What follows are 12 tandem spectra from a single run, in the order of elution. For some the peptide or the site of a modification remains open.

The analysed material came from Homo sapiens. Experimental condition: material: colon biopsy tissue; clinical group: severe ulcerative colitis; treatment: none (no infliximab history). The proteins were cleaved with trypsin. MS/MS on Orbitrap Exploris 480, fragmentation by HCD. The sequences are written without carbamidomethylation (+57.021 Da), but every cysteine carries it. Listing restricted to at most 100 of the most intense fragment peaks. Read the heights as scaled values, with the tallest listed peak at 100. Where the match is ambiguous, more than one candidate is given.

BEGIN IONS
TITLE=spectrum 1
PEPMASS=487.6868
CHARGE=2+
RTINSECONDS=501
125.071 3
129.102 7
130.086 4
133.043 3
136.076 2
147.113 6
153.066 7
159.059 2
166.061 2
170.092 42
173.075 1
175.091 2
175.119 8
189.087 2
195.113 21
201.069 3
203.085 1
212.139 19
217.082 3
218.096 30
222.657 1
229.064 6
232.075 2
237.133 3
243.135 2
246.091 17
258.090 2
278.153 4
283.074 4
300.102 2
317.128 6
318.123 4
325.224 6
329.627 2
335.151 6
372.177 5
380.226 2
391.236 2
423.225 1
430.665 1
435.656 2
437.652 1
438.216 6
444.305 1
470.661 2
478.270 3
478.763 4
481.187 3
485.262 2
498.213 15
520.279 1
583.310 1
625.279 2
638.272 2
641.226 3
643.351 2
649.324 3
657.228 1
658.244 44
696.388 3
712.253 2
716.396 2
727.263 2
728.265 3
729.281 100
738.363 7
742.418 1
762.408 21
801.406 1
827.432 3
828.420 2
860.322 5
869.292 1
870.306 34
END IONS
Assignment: NMACYCR
Probability correct: 99%
Mass error: +2.3 ppm
Backbone bonds with an ion: 6 of 6
Organism: Homo sapiens
Ions assigned: 729.281 y5; 658.244 y4; 218.096 a2; 246.091 b2; 498.213 y3; 175.119 y1; 317.128 b3; 335.151 y2; 229.064 b2-NH3; 860.322 y6; 318.123 y2-NH3; 481.187 y3-NH3; 133.043 imm. C(cam); 329.627 y4²⁺; 300.102 b3-NH3; 232.075 internal AC; 712.253 y5-NH3; 175.091 internal MA-CO; 136.076 imm. Y; 430.665 y6²⁺; 203.085 internal MA

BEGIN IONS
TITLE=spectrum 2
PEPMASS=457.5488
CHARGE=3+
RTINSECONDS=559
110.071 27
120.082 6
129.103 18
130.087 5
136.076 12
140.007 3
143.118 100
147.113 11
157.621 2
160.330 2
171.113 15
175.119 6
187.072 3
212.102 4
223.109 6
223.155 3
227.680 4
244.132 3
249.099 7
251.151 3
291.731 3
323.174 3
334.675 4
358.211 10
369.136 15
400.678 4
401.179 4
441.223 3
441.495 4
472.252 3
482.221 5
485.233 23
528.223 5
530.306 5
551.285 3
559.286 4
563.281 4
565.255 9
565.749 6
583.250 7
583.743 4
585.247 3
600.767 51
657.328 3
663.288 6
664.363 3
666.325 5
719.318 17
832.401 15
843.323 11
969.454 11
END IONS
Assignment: GIACHICSNPNK
Probability correct: 99%
Mass error: +1.1 ppm
Backbone bonds with an ion: 9 of 11
Organism: Homo sapiens
Ions assigned: 143.118 a2; 600.767 y10²⁺; 110.071 imm. H; 485.233 y8²⁺; 129.103 y1-H2O; 719.318 y6; 369.136 internal ACH; 832.401 y7; 171.113 b2; 147.113 y1; 969.454 y8; 358.211 y3; 565.255 y9²⁺; 482.221 internal IACH; 130.087 y1-NH3; 559.286 y5; 212.102 internal NP; 472.252 y4; 223.155 internal HI-CO; 251.151 internal HI; 244.132 y2-NH3

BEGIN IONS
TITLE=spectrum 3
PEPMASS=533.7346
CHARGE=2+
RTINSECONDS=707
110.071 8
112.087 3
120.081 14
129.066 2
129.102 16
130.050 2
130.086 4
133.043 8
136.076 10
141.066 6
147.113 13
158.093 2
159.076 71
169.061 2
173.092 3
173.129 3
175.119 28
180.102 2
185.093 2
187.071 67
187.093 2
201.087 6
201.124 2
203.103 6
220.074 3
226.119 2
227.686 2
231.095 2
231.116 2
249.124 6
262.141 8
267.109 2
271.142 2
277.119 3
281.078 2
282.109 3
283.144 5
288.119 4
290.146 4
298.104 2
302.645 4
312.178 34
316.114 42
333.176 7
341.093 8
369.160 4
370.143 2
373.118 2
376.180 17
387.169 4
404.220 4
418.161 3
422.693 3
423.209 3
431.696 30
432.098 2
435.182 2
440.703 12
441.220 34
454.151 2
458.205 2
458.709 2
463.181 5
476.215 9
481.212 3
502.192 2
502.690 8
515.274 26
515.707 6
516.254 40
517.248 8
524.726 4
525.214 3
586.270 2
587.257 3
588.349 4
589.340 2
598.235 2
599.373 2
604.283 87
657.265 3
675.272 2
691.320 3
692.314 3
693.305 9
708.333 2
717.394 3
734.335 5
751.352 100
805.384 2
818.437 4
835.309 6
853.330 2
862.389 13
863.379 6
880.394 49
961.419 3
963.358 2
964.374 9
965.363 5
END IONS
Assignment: DAEFYEHR
Probability correct: 99%
Mass error: +2.9 ppm
Backbone bonds with an ion: 7 of 7
Organism: Homo sapiens
Ions assigned: 751.352 y5; 604.283 y4; 159.076 a2; 187.071 b2; 880.394 y6; 316.114 b3; 312.178 y2; 441.220 y3; 431.696 y6-H2O²⁺; 175.119 y1; 376.180 y5²⁺; 120.081 imm. F; 862.389 y6-H2O; 440.703 y6²⁺; 136.076 imm. Y; 476.215 y7²⁺; 110.071 imm. H; 201.087 internal AE; 249.124 internal EF-CO; 463.181 b4; 288.119 a3; 302.645 y4²⁺; 524.726 p-H2O²⁺; 277.119 internal EF; 587.257 y4-NH3; 423.209 y3-H2O; 173.092 internal AE-CO; 525.214 p-NH3²⁺; 112.087 imm. R-NH3; 298.104 b3-H2O; 586.270 y4-H2O; 169.061 b2-H2O; 158.093 y1-NH3; 267.109 internal EH

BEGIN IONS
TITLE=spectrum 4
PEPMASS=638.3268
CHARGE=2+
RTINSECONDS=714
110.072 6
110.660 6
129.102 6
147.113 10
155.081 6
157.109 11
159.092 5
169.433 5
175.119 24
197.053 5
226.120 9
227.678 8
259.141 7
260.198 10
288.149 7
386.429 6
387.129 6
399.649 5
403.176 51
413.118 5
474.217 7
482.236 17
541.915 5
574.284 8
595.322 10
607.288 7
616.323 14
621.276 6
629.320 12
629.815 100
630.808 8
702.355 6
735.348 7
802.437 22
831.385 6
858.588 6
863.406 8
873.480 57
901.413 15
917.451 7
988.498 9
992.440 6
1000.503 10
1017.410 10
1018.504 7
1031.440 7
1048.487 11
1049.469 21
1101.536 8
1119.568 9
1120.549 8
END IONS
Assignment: RMDAPTSAAVTR
Probability correct: 99%
Mass error: -0.8 ppm
Backbone bonds with an ion: 7 of 11
Ions assigned: 629.815 p-NH3²⁺; 873.480 y9; 403.176 b3; 175.119 y1; 802.437 y8; 901.413 b9; 629.320 p-H2O²⁺; 157.109 y1-H2O; 1000.503 b10; 988.498 y10; 1119.568 y11; 1101.536 b11; 288.149 b2; 259.141 y2-NH3; 474.217 b4

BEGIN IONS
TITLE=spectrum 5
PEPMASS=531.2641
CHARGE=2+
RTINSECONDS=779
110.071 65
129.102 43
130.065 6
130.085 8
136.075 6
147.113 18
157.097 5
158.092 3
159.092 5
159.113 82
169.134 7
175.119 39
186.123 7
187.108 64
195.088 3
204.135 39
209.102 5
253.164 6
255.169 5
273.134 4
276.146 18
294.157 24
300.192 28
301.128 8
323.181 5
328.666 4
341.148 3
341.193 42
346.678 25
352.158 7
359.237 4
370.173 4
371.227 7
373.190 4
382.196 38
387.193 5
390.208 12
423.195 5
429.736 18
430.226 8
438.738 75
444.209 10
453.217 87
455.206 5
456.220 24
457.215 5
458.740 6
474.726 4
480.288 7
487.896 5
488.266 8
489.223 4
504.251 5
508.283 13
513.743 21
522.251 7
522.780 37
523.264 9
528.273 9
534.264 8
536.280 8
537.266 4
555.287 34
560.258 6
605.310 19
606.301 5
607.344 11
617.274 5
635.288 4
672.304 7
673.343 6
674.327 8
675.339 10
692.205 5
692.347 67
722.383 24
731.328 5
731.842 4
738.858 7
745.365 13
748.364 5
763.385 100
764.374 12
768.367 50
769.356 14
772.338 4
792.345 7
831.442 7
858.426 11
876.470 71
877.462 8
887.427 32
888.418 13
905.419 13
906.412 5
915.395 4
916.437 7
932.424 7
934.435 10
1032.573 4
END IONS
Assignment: GVHYTNWGK
Probability correct: 99%
Mass error: +4.3 ppm
Backbone bonds with an ion: 7 of 8
Organism: Homo sapiens
Ions assigned: 453.217 y7²⁺; 110.071 imm. H; 187.108 y2-NH3; 768.367 y6; 129.102 a2; 204.135 y2; 887.427 y7-H2O; 294.157 b3; 605.310 y5; 276.146 b3-H2O; 147.113 y1; 905.419 y7; 390.208 y3; 444.209 y7-H2O²⁺; 130.085 y1-NH3; 672.304 b6; 186.123 y2-H2O; 522.251 p-H2O²⁺; 136.075 imm. Y; 504.251 y4; 457.215 b4; 159.092 imm. W; 157.097 b2; 915.395 b8; 373.190 y3-NH3

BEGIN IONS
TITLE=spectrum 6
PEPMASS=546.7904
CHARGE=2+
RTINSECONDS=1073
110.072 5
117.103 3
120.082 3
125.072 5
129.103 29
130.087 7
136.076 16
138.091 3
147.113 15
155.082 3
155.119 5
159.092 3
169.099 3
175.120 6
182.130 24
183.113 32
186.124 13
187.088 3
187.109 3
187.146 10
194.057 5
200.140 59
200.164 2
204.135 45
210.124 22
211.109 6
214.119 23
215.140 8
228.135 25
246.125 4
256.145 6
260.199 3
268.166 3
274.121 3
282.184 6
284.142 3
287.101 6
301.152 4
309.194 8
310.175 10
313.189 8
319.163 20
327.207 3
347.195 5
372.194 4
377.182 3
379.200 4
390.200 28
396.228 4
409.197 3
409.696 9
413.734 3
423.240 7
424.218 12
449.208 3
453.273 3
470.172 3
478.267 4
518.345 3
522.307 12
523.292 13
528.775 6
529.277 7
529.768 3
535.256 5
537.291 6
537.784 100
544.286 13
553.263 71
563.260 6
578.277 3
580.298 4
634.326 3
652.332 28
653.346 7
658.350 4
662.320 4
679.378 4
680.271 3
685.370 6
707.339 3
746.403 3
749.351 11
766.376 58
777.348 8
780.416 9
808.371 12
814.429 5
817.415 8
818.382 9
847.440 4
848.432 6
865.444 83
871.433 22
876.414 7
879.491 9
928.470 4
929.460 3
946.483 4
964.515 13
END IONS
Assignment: QVVNVYADGK
Probability correct: 99%
Mass error: +4.7 ppm
Backbone bonds with an ion: 9 of 9
Ions assigned: 537.784 p-H2O²⁺; 865.444 y8; 553.263 y5; 200.140 a2; 766.376 y7; 204.135 y2; 129.103 y1-H2O; 652.332 y6; 390.200 y4; 228.135 b2; 214.119 internal VN; 210.124 b2-H2O; 871.433 b8-H2O; 319.163 y3; 136.076 imm. Y; 147.113 y1; 186.124 y2-H2O; 523.292 b5-NH3; 964.515 y9; 424.218 b4-NH3; 522.307 b5-H2O; 749.351 y7-NH3; 310.175 b3-NH3; 309.194 b3-H2O; 313.189 internal VVN; 423.240 b4-H2O; 130.087 y1-NH3; 211.109 b2-NH3; 685.370 b6-H2O; 535.256 y5-H2O; 847.440 y8-H2O; 301.152 y3-H2O; 377.182 internal NVY; 634.326 y6-H2O; 327.207 b3; 449.208 internal VYAD; 187.109 y2-NH3

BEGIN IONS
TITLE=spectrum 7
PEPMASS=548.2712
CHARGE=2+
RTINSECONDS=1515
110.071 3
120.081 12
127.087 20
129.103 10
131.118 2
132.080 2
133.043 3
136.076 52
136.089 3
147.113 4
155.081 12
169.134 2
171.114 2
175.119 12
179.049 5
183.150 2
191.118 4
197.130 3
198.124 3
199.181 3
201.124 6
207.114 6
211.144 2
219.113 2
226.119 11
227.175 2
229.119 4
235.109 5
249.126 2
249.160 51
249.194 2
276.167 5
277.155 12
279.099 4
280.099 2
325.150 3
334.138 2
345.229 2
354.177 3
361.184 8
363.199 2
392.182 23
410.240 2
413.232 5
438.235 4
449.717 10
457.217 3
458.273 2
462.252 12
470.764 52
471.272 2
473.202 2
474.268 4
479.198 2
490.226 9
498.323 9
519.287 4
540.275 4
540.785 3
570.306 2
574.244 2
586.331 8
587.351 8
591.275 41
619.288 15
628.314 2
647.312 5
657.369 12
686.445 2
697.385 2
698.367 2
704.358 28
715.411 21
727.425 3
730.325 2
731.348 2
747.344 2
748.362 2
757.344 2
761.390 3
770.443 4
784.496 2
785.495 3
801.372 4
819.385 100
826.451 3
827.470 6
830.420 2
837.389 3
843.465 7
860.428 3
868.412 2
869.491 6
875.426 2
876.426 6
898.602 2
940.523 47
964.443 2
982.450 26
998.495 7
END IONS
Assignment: LYDITEGER
Probability correct: 99%
Mass error: +3.1 ppm
Backbone bonds with an ion: 7 of 8
Organism: Homo sapiens
Ions assigned: 819.385 y7; 136.076 imm. Y; 249.160 a2; 591.275 y5; 704.358 y6; 982.450 y8; 392.182 b3; 175.119 y1; 277.155 b2; 490.226 y4; 361.184 y3; 201.124 internal DI-CO; 229.119 internal DI; 279.099 internal YD; 801.372 y7-H2O; 574.244 y5-NH3; 964.443 y8-H2O; 473.202 y4-NH3

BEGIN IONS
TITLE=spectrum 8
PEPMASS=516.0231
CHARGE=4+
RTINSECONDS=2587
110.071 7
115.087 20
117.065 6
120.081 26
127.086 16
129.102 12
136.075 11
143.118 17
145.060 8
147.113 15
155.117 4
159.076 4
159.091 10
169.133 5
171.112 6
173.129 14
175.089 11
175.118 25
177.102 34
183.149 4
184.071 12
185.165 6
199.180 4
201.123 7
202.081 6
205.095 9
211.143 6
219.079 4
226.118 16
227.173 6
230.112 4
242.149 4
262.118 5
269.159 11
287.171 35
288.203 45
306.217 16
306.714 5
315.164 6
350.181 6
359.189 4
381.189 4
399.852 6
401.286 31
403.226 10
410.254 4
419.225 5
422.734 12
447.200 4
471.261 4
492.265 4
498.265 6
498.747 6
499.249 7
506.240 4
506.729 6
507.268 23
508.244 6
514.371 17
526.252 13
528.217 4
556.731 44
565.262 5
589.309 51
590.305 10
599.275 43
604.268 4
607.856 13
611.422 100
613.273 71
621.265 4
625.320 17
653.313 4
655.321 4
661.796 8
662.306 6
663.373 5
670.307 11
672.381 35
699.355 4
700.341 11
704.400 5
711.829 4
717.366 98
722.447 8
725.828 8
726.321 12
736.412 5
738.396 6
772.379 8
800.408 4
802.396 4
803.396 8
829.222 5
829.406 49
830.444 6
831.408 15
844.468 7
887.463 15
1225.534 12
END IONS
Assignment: YTCHVQHEGLPQPLILR
Probability correct: 99%
Mass error: +0.4 ppm
Backbone bonds with an ion: 9 of 16
Organism: Homo sapiens
Ions assigned: 611.422 y5; 613.273 b10²⁺; 288.203 y2; 556.731 b9²⁺; 401.286 y3; 175.118 y1; 514.371 y4; 306.217 y5²⁺; 1225.534 b10; 136.075 imm. Y; 661.796 b11²⁺; 722.447 y6-NH3; 725.828 b12²⁺; 110.071 imm. H; 410.254 y7-NH3²⁺; 528.217 b8²⁺; 604.268 b10-H2O²⁺
Probable second peptide in the scan: GSGIQWDLR, charge 2, m/z 516.27; its peaks: 145.060 b2; 202.081 b3; 315.164 b4; 403.226 y3; 589.309 y4; 717.366 y5; 830.444 y6

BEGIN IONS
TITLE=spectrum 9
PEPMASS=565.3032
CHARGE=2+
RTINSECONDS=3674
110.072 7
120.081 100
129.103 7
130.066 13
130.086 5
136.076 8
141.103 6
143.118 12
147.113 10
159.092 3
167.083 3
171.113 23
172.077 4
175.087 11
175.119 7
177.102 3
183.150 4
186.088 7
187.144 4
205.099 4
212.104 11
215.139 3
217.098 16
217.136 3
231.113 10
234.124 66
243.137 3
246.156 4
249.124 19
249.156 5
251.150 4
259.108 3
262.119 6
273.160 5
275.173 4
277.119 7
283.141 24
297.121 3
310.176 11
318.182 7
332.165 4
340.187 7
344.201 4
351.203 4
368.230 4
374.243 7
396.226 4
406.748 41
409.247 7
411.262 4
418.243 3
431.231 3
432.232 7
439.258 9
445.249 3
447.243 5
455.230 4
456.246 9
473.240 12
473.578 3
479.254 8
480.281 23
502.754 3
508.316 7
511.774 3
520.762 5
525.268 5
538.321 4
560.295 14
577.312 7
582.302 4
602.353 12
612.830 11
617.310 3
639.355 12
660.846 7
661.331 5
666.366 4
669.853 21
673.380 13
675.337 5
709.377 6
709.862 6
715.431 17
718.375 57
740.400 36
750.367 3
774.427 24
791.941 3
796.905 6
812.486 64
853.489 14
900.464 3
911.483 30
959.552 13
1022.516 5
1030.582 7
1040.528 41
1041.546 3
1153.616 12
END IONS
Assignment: EFITMVVYK
Probability correct: 99%
Mass error: +2.6 ppm
Backbone bonds with an ion: 7 of 8
Organism: Homo sapiens
Ions assigned: 120.081 imm. F; 740.400 y6; 249.124 a2; 853.489 y7; 639.355 y5; 473.240 b4-H2O; 310.176 y2; 147.113 y1; 136.076 imm. Y; 277.119 b2; 508.316 y4; 409.247 y3; 129.103 y1-H2O; 130.086 y1-NH3; 332.165 internal TMV; 431.231 internal TMVV; 259.108 b2-H2O; 445.249 internal ITMV; 418.243 y7-H2O²⁺

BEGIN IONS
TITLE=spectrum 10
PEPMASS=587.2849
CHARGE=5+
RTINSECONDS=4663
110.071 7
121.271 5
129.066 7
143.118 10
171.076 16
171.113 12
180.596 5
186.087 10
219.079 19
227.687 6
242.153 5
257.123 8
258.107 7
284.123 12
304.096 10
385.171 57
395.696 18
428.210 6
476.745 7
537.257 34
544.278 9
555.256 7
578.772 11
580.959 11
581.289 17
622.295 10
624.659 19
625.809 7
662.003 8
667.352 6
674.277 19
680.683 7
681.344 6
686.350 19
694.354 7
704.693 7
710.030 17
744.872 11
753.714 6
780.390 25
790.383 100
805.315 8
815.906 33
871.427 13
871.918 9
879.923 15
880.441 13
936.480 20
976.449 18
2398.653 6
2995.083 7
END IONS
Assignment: DMGLQEMAGQLQAATHQGLHFIDQHR
Probability correct: 90%
Mass error: +0.4 ppm
Backbone bonds with an ion: 12 of 25
Organism: Homo sapiens
Ions assigned: 537.257 y4-H2O; 815.906 y14²⁺; 780.390 y13²⁺; 936.480 y16²⁺; 624.659 y16³⁺; 674.277 b6; 219.079 a2; 686.350 y18³⁺; 710.030 y19³⁺; 871.427 y15-NH3²⁺; 171.113 internal GL; 744.872 y12²⁺; 186.087 internal GQ; 304.096 b3; 143.118 internal GL-CO; 544.278 y14³⁺; 805.315 b7; 257.123 internal AGQ; 694.354 y11²⁺; 555.256 y4; 110.071 imm. H; 476.745 y7²⁺; 129.066 internal AG; 258.107 internal QE; 667.352 y17³⁺; 428.210 internal GLQE; 753.714 y20³⁺

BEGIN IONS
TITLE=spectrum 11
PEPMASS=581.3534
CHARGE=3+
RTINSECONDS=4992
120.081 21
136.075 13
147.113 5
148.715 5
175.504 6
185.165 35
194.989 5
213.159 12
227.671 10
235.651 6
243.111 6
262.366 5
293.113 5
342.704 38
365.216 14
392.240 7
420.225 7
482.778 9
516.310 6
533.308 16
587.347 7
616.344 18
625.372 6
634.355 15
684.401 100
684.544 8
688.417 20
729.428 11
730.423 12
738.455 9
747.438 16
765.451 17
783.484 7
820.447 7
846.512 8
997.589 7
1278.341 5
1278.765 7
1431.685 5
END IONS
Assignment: VIPGPPALTLVPAELVR
Probability correct: 99%
Mass error: -6.8 ppm
Backbone bonds with an ion: 9 of 16
Organism: Homo sapiens
Ions assigned: 684.401 y6; 342.704 y6²⁺; 185.165 a2; 688.417 y13²⁺; 765.451 y15²⁺; 533.308 internal PGPPAL; 365.216 internal IPGP; 213.159 b2; 846.512 b9; 587.347 y5; 1278.765 y12; 392.240 y7²⁺; 783.484 y7; 420.225 internal PGPPA; 997.589 y9; 516.310 y4

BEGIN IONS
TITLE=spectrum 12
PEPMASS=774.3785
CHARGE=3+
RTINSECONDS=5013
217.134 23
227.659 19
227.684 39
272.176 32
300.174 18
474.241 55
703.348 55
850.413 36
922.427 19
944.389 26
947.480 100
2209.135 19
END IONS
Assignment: WLPAEYEDGLSLPFGWTPSR
Probability correct: 60%
Ions assigned: 947.480 y8; 703.348 y6; 474.241 y8²⁺; 850.413 y7; 272.176 a2; 300.174 b2